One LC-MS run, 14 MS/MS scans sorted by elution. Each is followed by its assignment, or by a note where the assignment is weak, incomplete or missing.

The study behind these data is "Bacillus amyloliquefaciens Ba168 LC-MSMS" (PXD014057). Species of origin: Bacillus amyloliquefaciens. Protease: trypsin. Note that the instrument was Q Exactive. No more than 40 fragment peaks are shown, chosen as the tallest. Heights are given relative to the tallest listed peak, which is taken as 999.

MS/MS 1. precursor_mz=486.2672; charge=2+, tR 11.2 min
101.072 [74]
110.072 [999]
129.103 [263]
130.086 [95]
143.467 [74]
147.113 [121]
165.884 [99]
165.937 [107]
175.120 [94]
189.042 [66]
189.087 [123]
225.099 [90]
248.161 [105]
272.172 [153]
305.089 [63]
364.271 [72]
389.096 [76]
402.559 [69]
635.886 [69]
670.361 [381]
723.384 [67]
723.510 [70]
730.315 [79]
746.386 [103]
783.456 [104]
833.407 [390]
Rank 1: STLHRETK, probability 75%
Assigned peaks: 147.113 (y1), 248.161 (y2), 670.361 (y5), 783.456 (y6), 189.087 (b2), 129.103 (y1-18), 130.086 (y1-17), 110.072 (Imm-H)

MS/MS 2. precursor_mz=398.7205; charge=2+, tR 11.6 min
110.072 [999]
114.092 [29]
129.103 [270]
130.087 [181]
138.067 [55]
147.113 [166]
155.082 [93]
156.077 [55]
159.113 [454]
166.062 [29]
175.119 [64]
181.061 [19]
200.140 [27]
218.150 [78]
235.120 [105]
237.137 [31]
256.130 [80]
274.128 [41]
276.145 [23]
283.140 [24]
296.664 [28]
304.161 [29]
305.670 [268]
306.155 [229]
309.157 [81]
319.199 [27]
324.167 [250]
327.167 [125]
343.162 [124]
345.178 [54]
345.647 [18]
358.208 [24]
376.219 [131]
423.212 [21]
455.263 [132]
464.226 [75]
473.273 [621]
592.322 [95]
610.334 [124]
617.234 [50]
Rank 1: SVHPGTAK, probability 95%
Error: +3.2 ppm
Bonds covered: 6 of 7
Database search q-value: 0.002
Assigned peaks: 147.113 (y1), 218.150 (y2), 319.199 (y3), 376.219 (y4), 473.273 (y5), 237.137 (y5^2), 610.334 (y6), 305.670 (y6^2), 324.167 (b3), 129.103 (y1-18), 130.087 (y1-17), 200.140 (y2-18), 358.208 (y4-18), 455.263 (y5-18), 592.322 (y6-18), 296.664 (y6-18^2), 306.155 (b3-18), 159.113 (a2), 155.082 (int(PG)), 235.120 (int(HP)), 256.130 (int(PGT)), 327.167 (int(PGTA)), 110.072 (Imm-H)

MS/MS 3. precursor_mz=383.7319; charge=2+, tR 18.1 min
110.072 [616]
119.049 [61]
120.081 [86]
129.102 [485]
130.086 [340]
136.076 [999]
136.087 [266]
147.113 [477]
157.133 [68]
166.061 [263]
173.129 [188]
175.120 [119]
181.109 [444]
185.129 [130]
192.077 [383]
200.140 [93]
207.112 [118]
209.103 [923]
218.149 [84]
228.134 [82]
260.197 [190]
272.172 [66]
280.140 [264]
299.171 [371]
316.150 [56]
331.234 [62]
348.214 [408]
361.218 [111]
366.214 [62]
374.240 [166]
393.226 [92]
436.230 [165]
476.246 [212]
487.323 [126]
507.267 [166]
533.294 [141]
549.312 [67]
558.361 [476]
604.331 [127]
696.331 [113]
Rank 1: HLNAAIK, probability 30%
Assigned peaks: 147.113 (y1), 260.197 (y2), 331.234 (y3), 436.230 (b4), 507.267 (b5), 129.102 (y1-18), 130.086 (y1-17), 299.171 (int(LNA)), 110.072 (Imm-H)

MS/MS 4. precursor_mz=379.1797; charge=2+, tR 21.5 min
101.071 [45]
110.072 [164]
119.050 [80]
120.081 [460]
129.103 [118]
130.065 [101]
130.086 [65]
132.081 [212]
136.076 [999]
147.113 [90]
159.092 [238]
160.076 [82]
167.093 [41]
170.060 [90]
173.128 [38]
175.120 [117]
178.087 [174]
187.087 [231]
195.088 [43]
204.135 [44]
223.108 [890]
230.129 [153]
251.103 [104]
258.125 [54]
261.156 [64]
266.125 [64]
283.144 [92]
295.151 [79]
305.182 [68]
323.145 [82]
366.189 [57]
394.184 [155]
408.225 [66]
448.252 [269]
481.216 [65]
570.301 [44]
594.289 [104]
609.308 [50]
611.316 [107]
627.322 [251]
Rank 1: YGEFGGK, probability 90%
Error: +0.8 ppm
Bonds covered: 5 of 6
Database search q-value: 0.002
Assigned peaks: 147.113 (y1), 204.135 (y2), 261.156 (y3), 408.225 (y4), 594.289 (y6), 129.103 (y1-18), 130.086 (y1-17), 120.081 (Imm-F), 136.076 (Imm-Y)

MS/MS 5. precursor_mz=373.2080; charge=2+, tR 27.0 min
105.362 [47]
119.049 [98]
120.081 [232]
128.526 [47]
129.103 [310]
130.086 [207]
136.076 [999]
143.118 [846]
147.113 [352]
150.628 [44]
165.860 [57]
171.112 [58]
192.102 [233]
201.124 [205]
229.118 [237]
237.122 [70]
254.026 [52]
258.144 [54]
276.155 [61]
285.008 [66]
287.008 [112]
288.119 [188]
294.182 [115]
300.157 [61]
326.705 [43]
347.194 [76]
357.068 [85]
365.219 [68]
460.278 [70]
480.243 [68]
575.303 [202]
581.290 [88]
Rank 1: GIDLAEK, probability 90%
Error: -0.4 ppm
Bonds covered: 5 of 6
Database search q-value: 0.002
Assigned peaks: 147.113 (y1), 276.155 (y2), 347.194 (y3), 460.278 (y4), 575.303 (y5), 171.112 (b2), 129.103 (y1-18), 130.086 (y1-17), 581.290 (b6-18), 143.118 (a2), 258.144 (a3), 300.157 (int(DLA))

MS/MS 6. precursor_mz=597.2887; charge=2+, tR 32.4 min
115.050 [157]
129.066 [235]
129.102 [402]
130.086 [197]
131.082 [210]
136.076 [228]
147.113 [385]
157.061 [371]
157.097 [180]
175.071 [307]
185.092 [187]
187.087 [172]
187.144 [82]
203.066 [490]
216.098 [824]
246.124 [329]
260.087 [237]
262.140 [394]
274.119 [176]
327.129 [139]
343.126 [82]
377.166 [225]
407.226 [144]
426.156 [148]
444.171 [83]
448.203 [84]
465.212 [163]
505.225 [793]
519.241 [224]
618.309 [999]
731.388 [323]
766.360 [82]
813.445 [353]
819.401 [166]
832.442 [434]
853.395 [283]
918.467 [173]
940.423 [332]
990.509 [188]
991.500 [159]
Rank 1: GVPSSGMIC(cam)SAK, probability 90%
Error: +4.0 ppm
Bonds covered: 6 of 11
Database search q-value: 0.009
Assigned peaks: 147.113 (y1), 465.212 (y4), 766.360 (y7), 853.395 (y8), 940.423 (y9), 519.241 (y10^2), 157.097 (b2), 130.086 (y1-17), 129.102 (a2)
Likely co-fragmented peptide: SDGTTILGADDK, charge 2, m/z 596.79; its peaks: 203.066 (b2), 260.087 (b3), 262.140 (y2), 377.166 (y3), 448.203 (y4), 505.225 (y5), 618.309 (y6), 832.442 (y8), 990.509 (y10)

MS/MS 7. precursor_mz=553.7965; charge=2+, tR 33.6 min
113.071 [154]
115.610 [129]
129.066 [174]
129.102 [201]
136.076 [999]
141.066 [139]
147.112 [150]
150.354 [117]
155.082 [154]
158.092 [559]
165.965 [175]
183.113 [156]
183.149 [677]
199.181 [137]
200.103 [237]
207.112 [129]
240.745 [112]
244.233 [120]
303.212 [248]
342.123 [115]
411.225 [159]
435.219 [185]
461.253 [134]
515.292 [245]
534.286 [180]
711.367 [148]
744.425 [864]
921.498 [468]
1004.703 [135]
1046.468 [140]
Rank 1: GAAYPIVGSSGK, probability 95%
Error: +1.5 ppm
Bonds covered: 6 of 11
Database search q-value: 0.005
Assigned peaks: 147.112 (y1), 435.219 (y5), 534.286 (y6), 744.425 (y8), 129.066 (b2), 200.103 (b3), 129.102 (y1-18), 136.076 (Imm-Y)

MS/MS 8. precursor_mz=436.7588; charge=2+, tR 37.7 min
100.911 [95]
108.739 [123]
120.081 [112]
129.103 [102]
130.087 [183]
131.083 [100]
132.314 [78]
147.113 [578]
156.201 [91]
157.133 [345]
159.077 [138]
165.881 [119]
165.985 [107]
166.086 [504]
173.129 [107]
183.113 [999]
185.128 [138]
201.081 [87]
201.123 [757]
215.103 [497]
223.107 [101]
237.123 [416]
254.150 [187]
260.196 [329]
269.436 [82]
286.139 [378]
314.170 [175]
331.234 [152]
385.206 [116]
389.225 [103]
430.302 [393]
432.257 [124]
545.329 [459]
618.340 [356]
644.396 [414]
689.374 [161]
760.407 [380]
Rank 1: EVVDVAIK, probability 98%
Error: +1.8 ppm
Bonds covered: 6 of 7
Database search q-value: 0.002
Assigned peaks: 147.113 (y1), 260.196 (y2), 331.234 (y3), 430.302 (y4), 545.329 (y5), 644.396 (y6), 129.103 (y1-18), 130.087 (y1-17), 201.123 (a2), 286.139 (int(DVA)), 314.170 (int(VVD)), 385.206 (int(VDVA))

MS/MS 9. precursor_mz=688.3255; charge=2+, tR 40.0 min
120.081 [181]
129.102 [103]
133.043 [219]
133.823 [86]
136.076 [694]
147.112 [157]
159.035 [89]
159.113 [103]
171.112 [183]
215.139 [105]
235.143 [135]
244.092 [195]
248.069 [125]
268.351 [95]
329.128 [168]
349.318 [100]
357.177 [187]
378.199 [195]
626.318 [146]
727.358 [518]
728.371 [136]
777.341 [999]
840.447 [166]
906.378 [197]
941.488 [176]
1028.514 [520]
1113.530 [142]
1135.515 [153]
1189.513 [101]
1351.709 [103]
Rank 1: IGADIEPTEDGMK, probability 90%
Error: +2.0 ppm
Bonds covered: 5 of 12
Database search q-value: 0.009
Assigned peaks: 147.112 (y1), 777.341 (y7), 906.378 (y8), 171.112 (b2), 357.177 (b4), 129.102 (y1-18), 244.092 (int(GAD))

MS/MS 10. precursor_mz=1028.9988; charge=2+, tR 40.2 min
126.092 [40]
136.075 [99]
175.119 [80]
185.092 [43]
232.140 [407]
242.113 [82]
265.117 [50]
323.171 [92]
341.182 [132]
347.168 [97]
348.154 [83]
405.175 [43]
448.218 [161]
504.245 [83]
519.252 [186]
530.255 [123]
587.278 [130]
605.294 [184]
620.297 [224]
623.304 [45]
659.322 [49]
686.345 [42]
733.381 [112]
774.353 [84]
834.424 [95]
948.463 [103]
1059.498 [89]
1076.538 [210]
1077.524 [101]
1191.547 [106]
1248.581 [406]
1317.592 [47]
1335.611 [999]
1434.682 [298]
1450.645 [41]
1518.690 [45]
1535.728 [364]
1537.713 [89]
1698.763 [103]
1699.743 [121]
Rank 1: not identified

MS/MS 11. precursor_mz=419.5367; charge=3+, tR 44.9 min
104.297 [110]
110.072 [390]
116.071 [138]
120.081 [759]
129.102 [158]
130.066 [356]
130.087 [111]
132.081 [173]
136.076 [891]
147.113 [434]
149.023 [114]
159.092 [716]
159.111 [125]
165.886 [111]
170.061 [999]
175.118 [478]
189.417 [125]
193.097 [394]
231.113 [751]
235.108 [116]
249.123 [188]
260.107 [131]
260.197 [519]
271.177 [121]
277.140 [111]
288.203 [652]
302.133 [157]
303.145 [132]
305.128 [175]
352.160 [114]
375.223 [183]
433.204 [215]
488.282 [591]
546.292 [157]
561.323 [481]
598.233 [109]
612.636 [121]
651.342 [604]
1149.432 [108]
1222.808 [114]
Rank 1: no confident match

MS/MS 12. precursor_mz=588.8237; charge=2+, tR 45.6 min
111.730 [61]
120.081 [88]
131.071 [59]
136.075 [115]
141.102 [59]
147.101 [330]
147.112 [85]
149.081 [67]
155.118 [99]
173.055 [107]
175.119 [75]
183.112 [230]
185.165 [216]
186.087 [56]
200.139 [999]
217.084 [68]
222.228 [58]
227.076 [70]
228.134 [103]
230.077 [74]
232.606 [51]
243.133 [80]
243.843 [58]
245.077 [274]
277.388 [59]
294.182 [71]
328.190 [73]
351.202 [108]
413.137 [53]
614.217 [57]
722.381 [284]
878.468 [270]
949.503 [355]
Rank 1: unassigned

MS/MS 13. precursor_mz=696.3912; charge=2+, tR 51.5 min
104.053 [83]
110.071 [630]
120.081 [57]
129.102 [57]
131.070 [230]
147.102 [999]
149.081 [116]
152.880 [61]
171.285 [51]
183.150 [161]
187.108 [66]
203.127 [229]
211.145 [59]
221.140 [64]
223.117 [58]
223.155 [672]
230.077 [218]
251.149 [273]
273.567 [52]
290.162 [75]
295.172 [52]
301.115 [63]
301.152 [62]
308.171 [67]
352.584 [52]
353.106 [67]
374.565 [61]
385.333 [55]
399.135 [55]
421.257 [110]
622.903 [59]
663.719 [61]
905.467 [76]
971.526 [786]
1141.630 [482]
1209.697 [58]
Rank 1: HIGLPGGISSIANR, probability 60%
Assigned peaks: 971.526 (y10), 1141.630 (y12), 251.149 (b2), 308.171 (b3), 421.257 (b4), 290.162 (b3-18), 223.155 (a2), 183.150 (int(LP-28)), 211.145 (int(LP)), 110.071 (Imm-H)

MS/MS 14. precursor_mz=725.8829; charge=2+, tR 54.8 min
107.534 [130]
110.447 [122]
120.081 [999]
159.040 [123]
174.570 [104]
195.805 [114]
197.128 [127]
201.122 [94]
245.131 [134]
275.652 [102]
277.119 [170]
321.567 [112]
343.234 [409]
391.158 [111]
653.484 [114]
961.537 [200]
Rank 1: GGFEVLYDVQPVK, probability 80%
Assigned peaks: 343.234 (y3), 961.537 (y8), 391.158 (b4), 197.128 (int(PV)), 277.119 (int(FE)), 120.081 (Imm-F)